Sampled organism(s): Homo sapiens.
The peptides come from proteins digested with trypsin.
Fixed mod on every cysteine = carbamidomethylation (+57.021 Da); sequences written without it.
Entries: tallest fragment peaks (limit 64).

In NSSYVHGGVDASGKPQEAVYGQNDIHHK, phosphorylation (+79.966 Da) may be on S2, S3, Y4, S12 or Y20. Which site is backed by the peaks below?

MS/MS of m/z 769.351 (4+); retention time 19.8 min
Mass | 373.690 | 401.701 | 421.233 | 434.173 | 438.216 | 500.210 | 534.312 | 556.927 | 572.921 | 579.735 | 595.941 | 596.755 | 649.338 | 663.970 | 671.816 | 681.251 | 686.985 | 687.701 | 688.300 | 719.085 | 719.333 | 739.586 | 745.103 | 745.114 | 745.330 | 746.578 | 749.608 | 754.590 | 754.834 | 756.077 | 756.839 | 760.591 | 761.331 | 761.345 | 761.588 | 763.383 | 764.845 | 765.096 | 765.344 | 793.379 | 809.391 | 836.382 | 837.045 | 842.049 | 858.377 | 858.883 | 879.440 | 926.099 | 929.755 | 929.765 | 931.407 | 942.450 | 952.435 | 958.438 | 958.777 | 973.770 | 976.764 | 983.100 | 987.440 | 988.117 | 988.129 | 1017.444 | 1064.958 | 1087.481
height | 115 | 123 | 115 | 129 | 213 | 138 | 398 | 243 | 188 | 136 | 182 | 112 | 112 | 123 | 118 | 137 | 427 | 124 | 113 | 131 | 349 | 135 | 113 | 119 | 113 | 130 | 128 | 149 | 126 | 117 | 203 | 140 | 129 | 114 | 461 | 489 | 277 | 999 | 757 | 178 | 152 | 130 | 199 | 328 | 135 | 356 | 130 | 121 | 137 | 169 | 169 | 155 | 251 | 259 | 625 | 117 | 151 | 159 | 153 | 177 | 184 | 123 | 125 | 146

Putting the modification on Y20 matches y14++ at 858.377 and b19++ at 942.450; putting it on S12 does not. y18+++ at 686.985, y23+++ at 842.049 and b19++ at 942.450 can be explained by Y20 but not by Y4. The ions y18+++ at 686.985, y23+++ at 842.049 and b19++ at 942.450 fit Y20 and not S3. Y20 is the site: NSSYVHGGVDASGKPQEAVY[+79.9663]GQNDIHHK.

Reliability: 0.99
Annotated peaks: 373.690 (y6-NH3++), 421.233 (y3+), 434.173 (b4-H2O+), 500.210 (b10-NH3++), 534.312 (y4+), 649.338 (y5+), 671.816 (b14-NH3++), 686.985 (y18+++), 688.300 (b6+), 719.085 (y26++++), 719.333 (y26++++ iso1), 745.330 (b7+), 763.383 (y6+), 764.845 (p-H2O++++), 765.096 (p-NH3++++), 765.344 (p-NH3++++ iso1), 842.049 (y23+++), 858.377 (y14++), 942.450 (b19++), 958.438 (y26+++), 958.777 (y26+++ iso1), 976.764 (b27+++), 987.440 (y27+++), 1087.481 (b11+)